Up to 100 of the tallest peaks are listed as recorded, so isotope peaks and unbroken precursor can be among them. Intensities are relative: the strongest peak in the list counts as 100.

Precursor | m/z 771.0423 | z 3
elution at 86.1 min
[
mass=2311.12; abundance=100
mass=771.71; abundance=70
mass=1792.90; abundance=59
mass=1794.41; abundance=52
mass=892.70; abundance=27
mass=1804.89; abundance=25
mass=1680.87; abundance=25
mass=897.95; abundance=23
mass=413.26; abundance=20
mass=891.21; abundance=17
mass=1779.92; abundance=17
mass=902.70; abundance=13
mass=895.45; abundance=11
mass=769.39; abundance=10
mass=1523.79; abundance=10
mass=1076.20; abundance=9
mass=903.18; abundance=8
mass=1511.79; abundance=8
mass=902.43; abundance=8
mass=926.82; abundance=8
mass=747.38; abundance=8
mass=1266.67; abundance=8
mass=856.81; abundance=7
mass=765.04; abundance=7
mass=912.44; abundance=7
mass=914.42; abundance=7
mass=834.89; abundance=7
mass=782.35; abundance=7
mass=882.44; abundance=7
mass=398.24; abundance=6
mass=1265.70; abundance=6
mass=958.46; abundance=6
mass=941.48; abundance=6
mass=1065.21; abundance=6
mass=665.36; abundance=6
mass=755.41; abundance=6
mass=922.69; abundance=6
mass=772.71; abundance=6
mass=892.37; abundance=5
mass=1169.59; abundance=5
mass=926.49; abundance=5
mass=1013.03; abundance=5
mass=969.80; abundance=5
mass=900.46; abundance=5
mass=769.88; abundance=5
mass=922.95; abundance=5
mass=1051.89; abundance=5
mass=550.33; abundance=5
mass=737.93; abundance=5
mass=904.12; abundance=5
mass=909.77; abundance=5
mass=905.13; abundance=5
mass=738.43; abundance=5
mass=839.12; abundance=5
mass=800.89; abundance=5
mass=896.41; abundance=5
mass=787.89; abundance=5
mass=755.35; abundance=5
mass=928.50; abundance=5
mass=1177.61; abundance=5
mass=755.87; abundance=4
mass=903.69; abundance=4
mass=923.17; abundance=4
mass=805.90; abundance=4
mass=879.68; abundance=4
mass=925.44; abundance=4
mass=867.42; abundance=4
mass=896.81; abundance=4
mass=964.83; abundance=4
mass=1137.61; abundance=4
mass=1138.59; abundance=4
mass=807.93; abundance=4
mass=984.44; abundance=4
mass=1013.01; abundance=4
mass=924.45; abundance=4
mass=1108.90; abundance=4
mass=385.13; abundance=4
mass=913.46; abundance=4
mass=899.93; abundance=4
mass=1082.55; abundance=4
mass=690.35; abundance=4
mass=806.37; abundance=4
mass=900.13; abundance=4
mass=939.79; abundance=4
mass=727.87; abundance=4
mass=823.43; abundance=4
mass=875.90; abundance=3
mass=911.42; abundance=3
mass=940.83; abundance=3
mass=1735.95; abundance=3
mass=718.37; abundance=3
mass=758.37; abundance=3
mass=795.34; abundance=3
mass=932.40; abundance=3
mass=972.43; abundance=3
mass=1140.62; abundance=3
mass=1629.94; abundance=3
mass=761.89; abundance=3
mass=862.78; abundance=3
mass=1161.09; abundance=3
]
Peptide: EGTDEVAVMIETYDHLFLTK (confidence 0.90)
Matched intensity: 9%
Bond coverage: 5 of 19
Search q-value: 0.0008
Measured neutral mass: 2310.105 Da
Assigned peaks: [(1137.61, "y9"), (690.35, "y11²⁺"), (755.87, "y12²⁺"), (1680.87, "y14"), (1779.92, "y15"), (932.40, "b9"), (747.38, "y12-NH3²⁺"), (1082.55, "y19-H2O²⁺"), (385.13, "b4-H2O"), (765.04, "parent-H2O³⁺")]

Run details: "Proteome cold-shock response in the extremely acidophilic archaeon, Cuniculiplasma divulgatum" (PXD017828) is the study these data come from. The sample was obtained from Cuniculiplasma divulgatum. Recorded for this sample: strain: S5 (JCM 30642T); material: cells; medium: modified DSMZ medium 88. The digest was prepared with trypsin.